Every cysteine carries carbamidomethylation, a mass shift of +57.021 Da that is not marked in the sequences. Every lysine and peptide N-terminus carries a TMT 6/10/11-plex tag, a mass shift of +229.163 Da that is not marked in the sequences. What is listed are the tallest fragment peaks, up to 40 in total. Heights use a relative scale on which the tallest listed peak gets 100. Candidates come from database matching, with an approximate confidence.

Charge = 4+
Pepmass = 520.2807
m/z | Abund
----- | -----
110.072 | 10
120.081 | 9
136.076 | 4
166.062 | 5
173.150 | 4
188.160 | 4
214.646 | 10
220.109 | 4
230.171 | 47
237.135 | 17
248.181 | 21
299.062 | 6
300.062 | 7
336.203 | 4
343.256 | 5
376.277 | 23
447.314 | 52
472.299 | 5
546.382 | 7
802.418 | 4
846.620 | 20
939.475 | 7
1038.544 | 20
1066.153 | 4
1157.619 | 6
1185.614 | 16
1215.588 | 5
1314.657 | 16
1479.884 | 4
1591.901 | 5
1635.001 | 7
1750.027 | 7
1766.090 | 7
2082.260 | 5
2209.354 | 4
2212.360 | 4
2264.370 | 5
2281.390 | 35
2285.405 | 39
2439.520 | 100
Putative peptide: VHVTQEDFEM(+15.99)AVAK, probability 90%
Modified residues: oxidation on M10
Elemental formula: C86[13C]8H150N20[15N]2O28S
Monoisotopic mass: 2077.0920 Da
Protein's organism: Homo sapiens
Peaks accounted for: {"imm H": 110.072, "imm F": 120.081, "intact tag": 230.171, "y(1)": 376.277, "y(2)": 447.314, "y(3)": 546.382, "b(7)": 1038.544, "a(8)": 1157.619, "b(8)": 1185.614, "b(9)": 1314.657}

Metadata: Sample: Homo sapiens. Experimental condition: strain: iPSC line with NKX2-1 GFP and SFTPC tdTomato reporters; material: iPSC-derived alveolar epithelial type 2 cells; genotype: doxycycline-inducible KRAS G12D in AAVS1; extract: whole proteome; tmt mix: doxycycline vs vehicle. Digested with trypsin. The experiment used Q Exactive HF-X as its mass spectrometer. Where isotope peaks gave a fragment's charge, it was converted to its singly charged m/z.